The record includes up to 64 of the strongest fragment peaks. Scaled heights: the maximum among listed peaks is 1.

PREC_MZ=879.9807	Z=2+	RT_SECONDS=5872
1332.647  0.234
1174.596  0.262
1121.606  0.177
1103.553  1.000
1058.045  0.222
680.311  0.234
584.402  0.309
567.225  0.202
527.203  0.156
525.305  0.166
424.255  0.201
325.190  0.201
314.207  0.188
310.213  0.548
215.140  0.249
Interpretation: ITLVSAAPGK[+42.0106]VIC[+57.0215]EMK - 0.90
Mods: acetylation on K10 and carbamidomethylation on C13 | Monoisotopic mass: 1757.9420 Da | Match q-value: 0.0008 | Measured neutral mass: 1757.947 Da | Residues the ladder does not order: I1-T2, L3-V4, S5-A6, P8-V11, C13-K16
Ion assignments: 215.140 b2, 310.213 b3-H2O, 314.207 TLV internal, 424.255 PGK[+42.0106]V internal, 567.225 y4, 680.311 y5, 1103.553 y9, 1174.596 y10, 1332.647 y12

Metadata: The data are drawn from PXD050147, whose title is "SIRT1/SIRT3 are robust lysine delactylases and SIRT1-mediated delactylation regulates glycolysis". Species: Homo sapiens. Conditions of this sample: strain: HepG2; material: cells; health: hepatoblastoma; genotype: wild type; extract: lysine acetylation peptide enrichment (pan anti-Kac). Cleaved with trypsin. Run on Q Exactive HF, fragmented with HCD.